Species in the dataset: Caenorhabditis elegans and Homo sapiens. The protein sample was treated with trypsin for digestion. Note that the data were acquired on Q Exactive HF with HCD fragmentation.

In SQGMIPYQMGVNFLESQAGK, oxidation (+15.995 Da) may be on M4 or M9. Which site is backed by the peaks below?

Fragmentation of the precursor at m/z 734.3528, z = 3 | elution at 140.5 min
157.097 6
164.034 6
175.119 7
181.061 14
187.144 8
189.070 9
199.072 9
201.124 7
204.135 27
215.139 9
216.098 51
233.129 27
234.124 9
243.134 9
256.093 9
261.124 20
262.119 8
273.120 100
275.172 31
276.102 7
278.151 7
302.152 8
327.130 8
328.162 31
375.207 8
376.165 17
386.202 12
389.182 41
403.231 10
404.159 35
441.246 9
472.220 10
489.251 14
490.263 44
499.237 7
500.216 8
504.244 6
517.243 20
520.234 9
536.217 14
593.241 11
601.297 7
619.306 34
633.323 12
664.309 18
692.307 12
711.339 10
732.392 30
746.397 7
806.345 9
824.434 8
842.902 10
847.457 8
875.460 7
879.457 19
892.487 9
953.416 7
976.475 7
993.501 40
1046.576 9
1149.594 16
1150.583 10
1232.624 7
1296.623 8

When tested against b4 at 404.159, b5 at 517.243 and y15^2 at 842.902, the placement at M9 holds and the placement at M4 does not. The peptide is SQGMIPYQM(+15.99)GVNFLESQAGK; the site is M9.

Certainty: firm, 99%
What each peak is: 204.135 y2, 275.172 y3, 403.231 y4, 490.263 y5, 619.306 y6, 732.392 y7, 879.457 y8, 993.501 y9, 1149.594 y11, 1296.623 y12, 842.902 y15^2, 216.098 b2, 273.120 b3, 404.159 b4, 517.243 b5, 386.202 y4-NH3, 601.297 y6-H2O, 976.475 y9-NH3, 1232.624 y12-CH4SO, 199.072 b2-NH3, 256.093 b3-NH3, 499.237 b5-H2O, 500.216 b5-NH3, 376.165 a4, 489.251 a5, 157.097 internal GV, 189.070 internal GM, 215.139 internal LE-CO, 233.129 internal PY-CO, 234.124 internal NF-CO, 243.134 internal LE, 261.124 internal PY, 262.119 internal NF, 276.102 internal QM(+15.99), 302.152 internal GMI, 389.182 internal PYQ, 504.244 internal NFLE, 536.217 internal PYQM(+15.99), 593.241 internal PYQM(+15.99)G, 692.307 internal PYQM(+15.99)GV